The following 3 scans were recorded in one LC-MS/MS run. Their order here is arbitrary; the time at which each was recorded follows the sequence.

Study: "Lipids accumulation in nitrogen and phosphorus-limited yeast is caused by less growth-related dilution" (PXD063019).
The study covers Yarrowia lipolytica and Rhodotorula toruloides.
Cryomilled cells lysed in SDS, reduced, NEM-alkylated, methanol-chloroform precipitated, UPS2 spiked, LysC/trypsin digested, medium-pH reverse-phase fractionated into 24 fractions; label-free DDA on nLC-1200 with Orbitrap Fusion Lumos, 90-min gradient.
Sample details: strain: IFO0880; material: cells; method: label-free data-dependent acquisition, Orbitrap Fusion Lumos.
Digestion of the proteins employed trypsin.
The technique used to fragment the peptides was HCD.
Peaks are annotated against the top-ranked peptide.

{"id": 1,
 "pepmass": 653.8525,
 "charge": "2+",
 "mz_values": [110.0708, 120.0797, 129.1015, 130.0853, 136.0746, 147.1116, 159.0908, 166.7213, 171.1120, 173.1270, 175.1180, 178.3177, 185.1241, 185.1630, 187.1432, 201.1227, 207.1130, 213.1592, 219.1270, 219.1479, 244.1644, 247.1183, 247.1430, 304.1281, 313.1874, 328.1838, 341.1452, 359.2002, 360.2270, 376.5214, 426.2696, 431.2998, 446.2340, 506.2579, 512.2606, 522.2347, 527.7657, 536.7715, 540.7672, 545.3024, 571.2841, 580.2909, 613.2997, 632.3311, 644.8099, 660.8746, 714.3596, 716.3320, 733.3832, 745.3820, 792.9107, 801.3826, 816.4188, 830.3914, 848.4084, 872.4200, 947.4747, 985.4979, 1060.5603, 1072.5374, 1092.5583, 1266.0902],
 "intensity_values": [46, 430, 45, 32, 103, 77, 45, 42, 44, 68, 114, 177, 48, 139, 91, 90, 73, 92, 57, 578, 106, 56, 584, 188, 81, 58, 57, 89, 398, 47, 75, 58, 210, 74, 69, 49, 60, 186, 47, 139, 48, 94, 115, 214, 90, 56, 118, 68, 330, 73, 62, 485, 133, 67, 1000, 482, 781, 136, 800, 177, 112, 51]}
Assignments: 175.1180: y1 +R | 359.2002: y3 +PS | 446.2340: y4 +S | 545.3024: y5 +V | 632.3311: y6 +S | 733.3832: y7 +T | 848.4084: y8 +D | 947.4747: y9 +V | 1060.5603: y10 +L | 247.1430: b2 +FV | 360.2270: b3 +L | 830.3914: y8-H2O | 219.1479: a2 | 185.1630: int VL-CO | 213.1592: int VL | 328.1838: int LVD | 120.0797: immonium F
Leading candidate: FVLVDTSVSPSR 0.99
RT (min): 59.0

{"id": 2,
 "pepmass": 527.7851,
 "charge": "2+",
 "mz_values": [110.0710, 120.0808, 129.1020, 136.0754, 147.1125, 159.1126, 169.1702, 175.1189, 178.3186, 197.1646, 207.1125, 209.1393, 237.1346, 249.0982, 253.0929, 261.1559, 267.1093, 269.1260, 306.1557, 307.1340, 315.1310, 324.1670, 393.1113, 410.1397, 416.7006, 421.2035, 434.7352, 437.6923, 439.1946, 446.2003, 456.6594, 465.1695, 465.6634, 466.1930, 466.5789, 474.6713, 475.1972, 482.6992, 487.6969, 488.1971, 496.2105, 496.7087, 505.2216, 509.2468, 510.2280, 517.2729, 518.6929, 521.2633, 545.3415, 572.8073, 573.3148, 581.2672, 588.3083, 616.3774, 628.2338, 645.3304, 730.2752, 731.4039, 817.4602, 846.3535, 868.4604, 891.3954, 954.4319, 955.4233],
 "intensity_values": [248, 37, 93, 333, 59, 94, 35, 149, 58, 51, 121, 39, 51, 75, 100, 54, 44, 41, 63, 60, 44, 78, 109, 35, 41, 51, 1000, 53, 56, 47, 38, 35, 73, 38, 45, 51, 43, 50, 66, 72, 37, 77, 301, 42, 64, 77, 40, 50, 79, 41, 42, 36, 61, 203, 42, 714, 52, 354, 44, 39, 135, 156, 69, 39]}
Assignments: 175.1189: y1 +R | 545.3415: y5 | 616.3774: y6 +A | 731.4039: y7 +D | 868.4604: y8 +H | 434.7352: y8++ | 324.1670: b3 +SVH | 439.1946: b4 +D | 510.2280: b5 +A | 581.2672: b6 +A | 306.1557: b3-H2O | 159.1126: a2 | 110.0710: immonium H
Leading candidate: SVHDAASVLR 0.99
RT (min): 29.5

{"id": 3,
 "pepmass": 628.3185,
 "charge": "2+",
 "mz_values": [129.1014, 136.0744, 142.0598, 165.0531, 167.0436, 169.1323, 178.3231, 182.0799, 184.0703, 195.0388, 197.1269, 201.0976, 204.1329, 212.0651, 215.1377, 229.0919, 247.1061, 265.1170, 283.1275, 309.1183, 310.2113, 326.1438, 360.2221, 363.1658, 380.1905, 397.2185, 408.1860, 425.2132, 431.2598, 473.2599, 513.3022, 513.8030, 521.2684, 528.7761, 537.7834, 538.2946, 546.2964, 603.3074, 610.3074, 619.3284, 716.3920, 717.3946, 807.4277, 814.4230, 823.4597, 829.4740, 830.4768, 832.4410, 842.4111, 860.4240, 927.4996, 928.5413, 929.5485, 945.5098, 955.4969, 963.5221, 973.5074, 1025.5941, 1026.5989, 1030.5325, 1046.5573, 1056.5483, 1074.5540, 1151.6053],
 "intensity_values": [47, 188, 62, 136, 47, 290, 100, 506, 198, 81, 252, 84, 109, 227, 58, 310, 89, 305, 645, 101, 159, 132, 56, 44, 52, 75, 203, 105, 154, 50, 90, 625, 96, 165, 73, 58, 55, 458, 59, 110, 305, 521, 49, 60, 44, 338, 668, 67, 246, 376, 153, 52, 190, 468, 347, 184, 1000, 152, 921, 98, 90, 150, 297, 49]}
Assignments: 182.0799: y1 +Y | 283.1275: y2 +T | 807.4277: y7 | 963.5221: y9 +GV | 860.4240: b8 | 973.5074: b9 +I | 1074.5540: b10 +T | 537.7834: b10++ | 945.5098: y9-H2O | 473.2599: y9-H2O++ | 842.4111: b8-H2O | 955.4969: b9-H2O | 1056.5483: b10-H2O | 528.7761: b10-H2O++ | 265.1170: a2 | 1046.5573: a10 | 136.0744: immonium Y
Leading candidate: EYGVRPSAITY 0.99
RT (min): 48.4